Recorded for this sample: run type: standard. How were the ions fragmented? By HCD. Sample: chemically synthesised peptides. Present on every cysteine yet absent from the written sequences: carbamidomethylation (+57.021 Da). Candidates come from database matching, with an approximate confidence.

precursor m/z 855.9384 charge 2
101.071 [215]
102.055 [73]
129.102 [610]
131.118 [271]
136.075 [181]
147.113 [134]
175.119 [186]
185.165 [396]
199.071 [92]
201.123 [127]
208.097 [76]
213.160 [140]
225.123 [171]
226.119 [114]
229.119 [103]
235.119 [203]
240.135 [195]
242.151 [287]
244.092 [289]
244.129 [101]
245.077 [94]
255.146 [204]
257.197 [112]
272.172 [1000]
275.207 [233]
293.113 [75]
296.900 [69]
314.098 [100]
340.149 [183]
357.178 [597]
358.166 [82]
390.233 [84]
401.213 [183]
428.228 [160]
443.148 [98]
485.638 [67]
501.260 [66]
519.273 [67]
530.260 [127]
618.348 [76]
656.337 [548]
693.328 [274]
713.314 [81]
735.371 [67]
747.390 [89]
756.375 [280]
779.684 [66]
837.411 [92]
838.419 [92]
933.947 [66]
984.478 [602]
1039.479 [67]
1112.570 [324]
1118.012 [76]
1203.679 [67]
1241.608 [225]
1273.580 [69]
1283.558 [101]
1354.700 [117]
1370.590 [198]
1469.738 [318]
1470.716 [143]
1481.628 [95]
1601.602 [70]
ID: LQDLEKKYYEEPR - 0.99
Modifications: none
Chemical formula: C77H119N19O25
Monoisotopic mass: 1709.8625 Da
Mass error: -0.1 ppm
Backbone bonds with an ion: 10 of 12
Precursor neutral mass: 1709.862 Da
Residues whose order the peaks leave open: L1-Q2, K7-Y8
Ion assignments: {"Imm-Q": 101.071, "Imm-E": 102.055, "Imm-Y": 136.075, "y1": 175.119, "internal DL-CO": 201.123, "b2-NH3": 225.123, "internal DL": 229.119, "b2": 242.151, "internal QD": 244.092, "y2-NH3": 255.146, "internal KK": 257.197, "y2": 272.172, "internal YE": 293.113, "b3-NH3": 340.149, "b3": 357.178, "y3": 401.213, "b8-NH3++": 501.260, "y4": 530.260, "y5": 693.328, "y11++": 735.371, "y7": 984.478, "y8": 1112.570, "y9": 1241.608, "y10": 1354.700, "y11": 1469.738}